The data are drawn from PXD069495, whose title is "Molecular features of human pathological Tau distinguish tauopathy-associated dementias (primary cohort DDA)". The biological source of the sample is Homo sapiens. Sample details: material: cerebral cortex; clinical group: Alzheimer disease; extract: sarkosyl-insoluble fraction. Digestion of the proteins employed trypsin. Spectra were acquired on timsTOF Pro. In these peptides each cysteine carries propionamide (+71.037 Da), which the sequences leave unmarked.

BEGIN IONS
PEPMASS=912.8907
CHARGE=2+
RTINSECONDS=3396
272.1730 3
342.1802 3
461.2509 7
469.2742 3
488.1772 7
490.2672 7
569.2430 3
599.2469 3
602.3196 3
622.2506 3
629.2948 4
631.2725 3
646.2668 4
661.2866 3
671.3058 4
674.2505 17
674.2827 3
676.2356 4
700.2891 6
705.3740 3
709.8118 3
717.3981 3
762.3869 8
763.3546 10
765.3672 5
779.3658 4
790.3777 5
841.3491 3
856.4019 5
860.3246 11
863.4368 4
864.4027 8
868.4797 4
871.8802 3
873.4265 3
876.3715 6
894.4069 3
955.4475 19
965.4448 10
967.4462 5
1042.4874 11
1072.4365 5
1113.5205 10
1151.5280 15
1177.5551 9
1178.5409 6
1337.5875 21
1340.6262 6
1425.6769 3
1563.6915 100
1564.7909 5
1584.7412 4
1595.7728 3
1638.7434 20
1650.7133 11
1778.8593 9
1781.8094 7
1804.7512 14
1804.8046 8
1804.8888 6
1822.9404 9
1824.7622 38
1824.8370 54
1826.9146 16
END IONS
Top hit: CSPEGEWTTGNMWQK
Assignment confidence: secure, 99%
Precursor error: +3.4 ppm
Intensity explained: 44%
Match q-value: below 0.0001
Protein: Telomerase protein component 1 (TEP1, Q99973)
Species: Homo sapiens
Measured neutral mass: 1823.767 Da
Order not fixed by the main ion series: P3-E4, G5-E6, G10-M12, W13-K15
Peaks accounted for: 461.2509: y3+, 488.1772: b4+, 599.2469: internal PEGEW, 674.2505: b6+, 700.2891: internal PEGEWT, 763.3546: y6+, 860.3246: b7+, 864.4027: y7+, 965.4448: y8+, 1151.5280: y9+, 1337.5875: y11+, 1563.6915: y13+, 1650.7133: y14+, 1824.7622: p+